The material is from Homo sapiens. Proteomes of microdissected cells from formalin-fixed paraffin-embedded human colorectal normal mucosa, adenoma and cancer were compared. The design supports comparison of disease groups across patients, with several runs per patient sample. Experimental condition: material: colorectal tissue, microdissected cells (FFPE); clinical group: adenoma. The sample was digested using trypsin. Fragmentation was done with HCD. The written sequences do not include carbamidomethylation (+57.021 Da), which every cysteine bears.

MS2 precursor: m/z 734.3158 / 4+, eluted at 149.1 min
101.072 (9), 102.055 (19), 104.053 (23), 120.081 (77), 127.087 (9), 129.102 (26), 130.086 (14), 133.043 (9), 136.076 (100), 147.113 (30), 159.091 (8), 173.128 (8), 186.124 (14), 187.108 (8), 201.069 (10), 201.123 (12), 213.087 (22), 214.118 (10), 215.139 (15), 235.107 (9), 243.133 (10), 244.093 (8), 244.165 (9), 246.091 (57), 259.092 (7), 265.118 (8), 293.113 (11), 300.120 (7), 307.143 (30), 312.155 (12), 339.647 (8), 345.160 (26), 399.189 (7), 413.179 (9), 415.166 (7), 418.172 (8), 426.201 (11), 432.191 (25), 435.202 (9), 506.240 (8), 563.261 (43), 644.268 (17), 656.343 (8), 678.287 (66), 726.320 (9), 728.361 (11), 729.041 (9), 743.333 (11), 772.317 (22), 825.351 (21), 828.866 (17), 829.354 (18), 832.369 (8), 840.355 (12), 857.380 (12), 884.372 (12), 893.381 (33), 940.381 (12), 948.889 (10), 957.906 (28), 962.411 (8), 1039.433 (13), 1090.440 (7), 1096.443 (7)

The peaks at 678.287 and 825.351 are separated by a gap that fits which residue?
The step is 147.064; phenylalanine (F) has residue mass 147.068 and matches it.

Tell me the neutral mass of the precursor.
By the relation M = (m/z − 1.00728) × 4, M is 2933.234 Da.

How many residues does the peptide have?
The peptide is 25 residues long.

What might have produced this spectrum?
MNVSPDVNYEELARCTDDFN(deam)GAQCK (0.99)

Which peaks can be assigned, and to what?
101.072 [imm(Q)], 102.055 [imm(E)], 104.053 [imm(M)], 120.081 [imm(F)], 129.102 [y1-H2O+], 130.086 [y1-NH3+], 133.043 [imm(C(cam))], 136.076 [imm(Y)], 147.113 [y1+], 186.124 [int(NV-CO)], 187.108 [int(VS)], 213.087 [int(PD)], 214.118 [int(NV)], 215.139 [int(EL-CO)], 243.133 [int(EL)], 244.093 [int(N(deam)GA)], 246.091 [b2+], 259.092 [int(EE)], 265.118 [int(YE-CO)], 293.113 [int(YE)], 300.120 [int(SPD)], 307.143 [y2+], 312.155 [int(PDV)], 339.647 [y6++], 345.160 [b3+], 399.189 [int(VSPD)], 413.179 [y7++], 415.166 [b4-NH3+], 418.172 [y3-NH3+], 426.201 [int(PDVN)], 432.191 [b4+], 435.202 [y3+], 506.240 [y4+], 563.261 [y5+], 644.268 [b6+], 678.287 [y6+], 743.333 [b7+], 772.317 [y13++], 825.351 [y7+], 828.866 [y14++], 840.355 [b8-NH3+], 857.380 [b8+], 884.372 [y15-H2O++], 893.381 [y15++], 940.381 [y8+], 948.889 [y16-H2O++], 957.906 [y16++], 1039.433 [y17++]

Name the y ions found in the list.
y1, y2, y3, y4, y5, y6, y7, y8, y13, y14, y15, y16 and y17.

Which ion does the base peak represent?
It is imm(Y) at m/z 136.076: the immonium ion of tyrosine.

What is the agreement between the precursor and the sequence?
The theoretical m/z is 734.3139, which gives an error of +2.5 ppm.